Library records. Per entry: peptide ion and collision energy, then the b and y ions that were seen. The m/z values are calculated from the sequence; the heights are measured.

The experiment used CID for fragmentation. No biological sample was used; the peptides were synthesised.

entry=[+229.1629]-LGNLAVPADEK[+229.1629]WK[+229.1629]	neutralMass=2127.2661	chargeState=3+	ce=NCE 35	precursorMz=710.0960
343.254   5 b1
376.276   7 y1
400.276   2 b2
460.310   21 y3 2+
514.319   7 b3
524.831   100 y4 2+
562.355   10 y2
582.345   9 y5 2+
627.403   11 b4
666.390   41 y7 2+
698.440   17 b5
715.924   2 y8 2+
751.443   14 y9 2+
783.966   11 b11 2+
797.508   31 b6
807.985   5 y10 2+
865.006   4 y11 2+
877.006   11 b12 2+
893.517   19 y12 2+
894.561   3 b7
919.613   2 y3
965.598   1 b8
1048.656   2 y4
1080.625   27 b9
1163.682   2 y5
1209.668   4 b10
1331.772   16 y7

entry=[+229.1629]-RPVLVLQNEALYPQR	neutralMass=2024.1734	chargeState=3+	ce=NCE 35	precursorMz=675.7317
291.700   2 b3 2+
303.178   1 y2
348.242   7 b4 2+
386.271   5 b1
397.776   14 b5 2+
400.230   33 y3
454.318   23 b6 2+
483.324   3 b2
518.347   57 b7 2+
563.294   49 y4
575.369   39 b8 2+
582.393   1 b3
616.325   2 y10 2+
639.890   100 b9 2+
676.378   1 y5
695.477   10 b4
731.951   57 b11 2+
747.415   45 y6
771.936   2 y13 2+
794.545   20 b5
813.482   40 b12 2+
820.462   1 y14 2+
862.009   3 b13 2+
876.457   19 y7
907.629   18 b6
926.038   8 b14 2+
990.500   26 y8
1035.688   7 b7
1118.559   10 y9
1149.731   1 b8
1231.643   2 y10
1278.773   1 b9
1462.894   2 b11
1625.958   1 b12

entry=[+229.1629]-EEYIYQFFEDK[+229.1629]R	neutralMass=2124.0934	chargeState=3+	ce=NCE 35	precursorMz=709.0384
266.692   100 y2 2+
324.206   14 y3 2+
359.213   9 b1
462.261   3 y5 2+
488.255   16 b2
532.377   26 y2
535.795   7 y6 2+
599.825   3 y7 2+
647.404   4 y3
651.319   20 b3
681.356   11 y8 2+
737.898   8 y9 2+
764.403   46 b4
776.446   4 y4
819.430   16 y10 2+
883.951   25 y11 2+
923.515   7 y5
927.466   17 b5
975.998   26 b11 2+
1055.525   17 b6
1070.583   6 y6
1198.642   2 y7
1202.593   7 b7
1349.661   3 b8
1361.705   3 y8
1478.704   5 b9
1593.731   45 b10

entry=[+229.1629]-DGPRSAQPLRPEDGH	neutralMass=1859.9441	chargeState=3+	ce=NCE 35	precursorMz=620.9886
328.125   11 y3
345.197   39 b1
460.733   6 y8 2+
471.254   17 b7 2+
554.221   11 y5
654.373   17 b10 2+
655.372   11 b4
758.884   100 y14 2+
824.934   11 b13 2+
853.445   28 b14 2+
920.458   11 y8

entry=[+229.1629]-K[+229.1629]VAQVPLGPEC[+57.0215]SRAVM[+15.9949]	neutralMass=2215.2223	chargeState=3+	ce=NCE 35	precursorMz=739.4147
294.218   6 b1 2+
343.752   9 b2 2+
379.270   20 b3 2+
443.300   83 b4 2+
483.213   6 y8 2+
492.260   100 y4
511.723   9 y9 2+
541.360   11 b6 2+
579.292   3 y5
587.428   3 b1
597.902   46 b7 2+
616.792   43 y11 2+
626.413   46 b8 2+
666.326   9 y12 2+
674.939   37 b9 2+
686.497   6 b2
757.534   6 b3
868.365   3 y7
885.592   23 b4
941.043   3 b13 2+
965.418   26 y8
976.561   3 b14 2+
984.661   51 b5
1022.439   34 y9
1026.095   14 b15 2+
1135.523   9 y10
1194.797   3 b7
1232.576   51 y11
1251.819   3 b8

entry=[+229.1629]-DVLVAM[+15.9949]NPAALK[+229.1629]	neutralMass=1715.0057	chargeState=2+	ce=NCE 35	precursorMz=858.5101
345.197   25 b1
376.276   88 y1
444.266   25 b2
489.360   75 y2
530.805   12 y8 2+
557.350   75 b3
560.397   25 y3
656.418   88 b4
727.455   62 b5
728.487   100 y5
842.530   50 y6
874.491   25 b6
988.534   50 b7
989.565   38 y7
1060.602   62 y8
1156.623   12 b9
1159.671   38 y9
1227.661   62 b10
1272.755   12 y10
1340.745   38 b11